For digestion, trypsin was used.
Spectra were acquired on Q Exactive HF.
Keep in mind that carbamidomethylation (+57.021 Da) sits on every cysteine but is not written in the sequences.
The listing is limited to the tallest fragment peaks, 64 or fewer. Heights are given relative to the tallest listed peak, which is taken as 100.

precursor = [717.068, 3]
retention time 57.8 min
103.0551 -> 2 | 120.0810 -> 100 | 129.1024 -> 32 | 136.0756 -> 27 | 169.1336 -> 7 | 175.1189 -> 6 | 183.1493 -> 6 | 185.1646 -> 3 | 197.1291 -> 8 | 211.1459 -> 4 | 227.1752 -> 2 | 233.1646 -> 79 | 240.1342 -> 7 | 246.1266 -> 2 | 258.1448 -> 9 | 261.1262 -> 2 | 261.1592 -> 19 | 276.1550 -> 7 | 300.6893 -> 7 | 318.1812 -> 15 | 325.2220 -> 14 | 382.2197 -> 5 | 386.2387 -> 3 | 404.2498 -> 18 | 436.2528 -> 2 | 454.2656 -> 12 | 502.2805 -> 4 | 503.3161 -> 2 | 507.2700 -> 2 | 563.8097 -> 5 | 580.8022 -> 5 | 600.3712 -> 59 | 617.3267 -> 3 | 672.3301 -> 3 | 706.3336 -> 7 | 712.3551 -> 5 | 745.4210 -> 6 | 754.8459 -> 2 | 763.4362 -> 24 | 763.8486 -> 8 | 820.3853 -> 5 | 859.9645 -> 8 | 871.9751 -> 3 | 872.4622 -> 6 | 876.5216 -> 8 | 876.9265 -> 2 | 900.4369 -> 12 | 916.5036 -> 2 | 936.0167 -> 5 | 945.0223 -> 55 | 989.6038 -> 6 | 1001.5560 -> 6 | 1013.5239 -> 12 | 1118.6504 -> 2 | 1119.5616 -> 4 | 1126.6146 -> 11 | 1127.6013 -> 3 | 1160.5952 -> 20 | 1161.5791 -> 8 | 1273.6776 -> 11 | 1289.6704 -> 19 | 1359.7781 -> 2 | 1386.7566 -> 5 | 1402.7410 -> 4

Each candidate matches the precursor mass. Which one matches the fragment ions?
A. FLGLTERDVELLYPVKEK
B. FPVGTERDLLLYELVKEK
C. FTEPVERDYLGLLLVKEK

FLGLTERDVELLYPVKEK, choice A.

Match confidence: 99%
Interpreted peaks: immonium F at 120.0810; a2 at 233.1646; y5 at 600.3712; y16 2+ at 945.0223; y1-H2O at 129.1024; immonium Y at 136.0756; y6 at 763.4362; b10 at 1160.5952; b2 at 261.1592; y3 at 404.2498; b3 at 318.1812; PVK internal at 325.2220; PVKE internal at 454.2656; b11 at 1273.6776; y2-H2O at 258.1448; y14 2+ at 859.9645; PV internal at 197.1291; y7 at 876.5216; y5 2+ at 300.6893; y2 at 276.1550; PV-CO internal at 169.1336; y8 at 989.6038; y6-H2O at 745.4210; y17 2+ at 1001.5560; b10 2+ at 580.8022; y6 2+ at 382.2197; y16-H2O 2+ at 936.0167; b12 at 1386.7566; y3-H2O at 386.2387; b9-H2O 2+ at 507.2700; y9 at 1118.6504; y15 2+ at 916.5036; LL internal at 227.1752; y4 at 503.3161